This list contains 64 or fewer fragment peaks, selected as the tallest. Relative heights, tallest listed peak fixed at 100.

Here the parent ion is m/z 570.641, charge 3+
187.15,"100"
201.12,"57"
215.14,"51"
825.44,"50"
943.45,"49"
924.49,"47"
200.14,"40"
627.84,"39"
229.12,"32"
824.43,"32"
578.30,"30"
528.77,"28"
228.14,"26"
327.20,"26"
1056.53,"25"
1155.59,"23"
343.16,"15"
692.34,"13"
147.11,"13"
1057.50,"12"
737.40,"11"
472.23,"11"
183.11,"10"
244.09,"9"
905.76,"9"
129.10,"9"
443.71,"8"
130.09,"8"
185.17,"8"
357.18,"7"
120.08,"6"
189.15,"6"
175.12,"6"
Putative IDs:
#1 VENIVVIGH(+57.02)SAC(+57.02)GGIK (90%)
Modified residues: carbamidomethylation on H9 and carbamidomethylation on C12
Chemical formula: C73H124N22O23S
Theoretical neutral mass: 1708.8930 Da
Matched intensity: 57%
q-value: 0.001
Order not shown by the fragments: V1-E2, S10-I15
What each peak is:
| m/z | ion |
|---|---|
| 129.10 | y1-18 |
| 130.09 | y1-17 |
| 147.11 | y1 |
| 200.14 | internal NI-28 |
| 201.12 | a2 |
| 228.14 | internal NI |
| 229.12 | b2 |
| 244.09 | internal EN |
| 327.20 | internal NIV |
| 343.16 | b3 |
| 357.18 | internal ENI |
| 443.71 | y8^2 |
| 472.23 | y9^2 |
| 528.77 | y10^2 |
| 578.30 | y11^2 |
| 627.84 | y12^2 |
| 692.34 | y7 |
| 943.45 | y9 |
| 1056.53 | y10 |
| 1155.59 | y11 |

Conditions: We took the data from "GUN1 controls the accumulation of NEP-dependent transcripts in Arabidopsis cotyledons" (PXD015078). The sample was prepared from Arabidopsis thaliana. Experimental condition: strain: Col-0; genotype: wild type; material: seedlings (cotyledons); treatment: none (no lincomycin); time: 6 days after sowing; extract: soluble protein fraction. Enzymatic digestion was performed using trypsin. Mass spectrometer: Q Exactive.